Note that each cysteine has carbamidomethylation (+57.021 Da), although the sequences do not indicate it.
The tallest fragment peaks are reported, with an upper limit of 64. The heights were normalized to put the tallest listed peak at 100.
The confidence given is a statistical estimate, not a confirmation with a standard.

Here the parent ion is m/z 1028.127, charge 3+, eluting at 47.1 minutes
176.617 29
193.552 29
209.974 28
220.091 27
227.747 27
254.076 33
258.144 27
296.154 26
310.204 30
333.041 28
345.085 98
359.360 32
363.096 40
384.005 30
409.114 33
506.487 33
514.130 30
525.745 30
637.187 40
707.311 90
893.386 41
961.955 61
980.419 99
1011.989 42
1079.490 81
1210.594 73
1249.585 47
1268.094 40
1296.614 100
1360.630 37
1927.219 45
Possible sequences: {"DSCQGDSGGPVVCSGKLQ[Deamidated]GIVSWGSGCAQK": "moderate"}
Precursor neutral mass: 3081.359 Da
Labelled peaks:
176.617 29 n/a
193.552 29 n/a
209.974 28 n/a
220.091 27 n/a
227.747 27 n/a
254.076 33 n/a
258.144 27 y2-NH3
296.154 26 n/a
310.204 30 n/a
333.041 28 n/a
345.085 98 b3-H2O
359.360 32 n/a
363.096 40 b3
384.005 30 n/a
409.114 33 n/a
506.487 33 n/a
514.130 30 n/a
525.745 30 n/a
637.187 40 n/a
707.311 90 y7
893.386 41 y8
961.955 61 n/a
980.419 99 y9
1011.989 42 y19(2+)
1079.490 81 y10
1210.594 73 y24(2+)
1249.585 47 y12
1268.094 40 y25(2+)
1296.614 100 y26(2+)
1360.630 37 y27(2+)
1927.219 45 n/a

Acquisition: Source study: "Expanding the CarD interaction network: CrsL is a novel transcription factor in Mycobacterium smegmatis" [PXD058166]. The specimen is from Mycolicibacterium smegmatis. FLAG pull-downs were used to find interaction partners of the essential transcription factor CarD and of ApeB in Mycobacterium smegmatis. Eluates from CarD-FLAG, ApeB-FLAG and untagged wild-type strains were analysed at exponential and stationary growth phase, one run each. The sample: material: cells; genotype: CarD-FLAG; treatment: anhydrotetracycline induction; dose: 1 ng/mL anhydrotetracycline; time: exponential phase (6 h); medium: Middlebrook 7H9 with 0.2% glycerol and 0.05% Tween 80; extract: anti-FLAG immunoprecipitation eluate. Enzymatic digestion was performed using trypsin. Instrument used: Orbitrap Fusion Lumos. Fragmentation used: HCD.